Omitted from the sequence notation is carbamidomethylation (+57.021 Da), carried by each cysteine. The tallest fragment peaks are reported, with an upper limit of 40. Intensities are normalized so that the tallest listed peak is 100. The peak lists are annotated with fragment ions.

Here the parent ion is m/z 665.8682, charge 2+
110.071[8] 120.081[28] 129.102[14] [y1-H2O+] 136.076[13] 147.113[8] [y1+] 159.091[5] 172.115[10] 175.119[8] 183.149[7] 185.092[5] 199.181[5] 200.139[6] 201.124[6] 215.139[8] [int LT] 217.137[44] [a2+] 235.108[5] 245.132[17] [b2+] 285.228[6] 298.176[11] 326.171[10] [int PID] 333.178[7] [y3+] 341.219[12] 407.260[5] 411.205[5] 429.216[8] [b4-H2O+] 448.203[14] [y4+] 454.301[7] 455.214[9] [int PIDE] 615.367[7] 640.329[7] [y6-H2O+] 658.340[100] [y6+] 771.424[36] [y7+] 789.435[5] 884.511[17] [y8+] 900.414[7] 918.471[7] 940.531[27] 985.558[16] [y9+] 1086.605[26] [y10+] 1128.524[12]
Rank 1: MLTTLLPIDEGK
Estimated probability: 99%
Modified residues: none | Chemical formula: C59H103N13O19S | Calculated mass: 1329.7214 Da | Mass error: +0.3 ppm | Bonds covered: 8 of 11 | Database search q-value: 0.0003 | Measured neutral mass: 1329.722 Da | Order not shown by the fragments: M1-L2, P7-I8, E10-G11

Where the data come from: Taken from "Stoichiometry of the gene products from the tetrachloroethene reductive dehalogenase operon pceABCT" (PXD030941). The peptides result from digestion with trypsin. Data acquired on Orbitrap Exploris 480.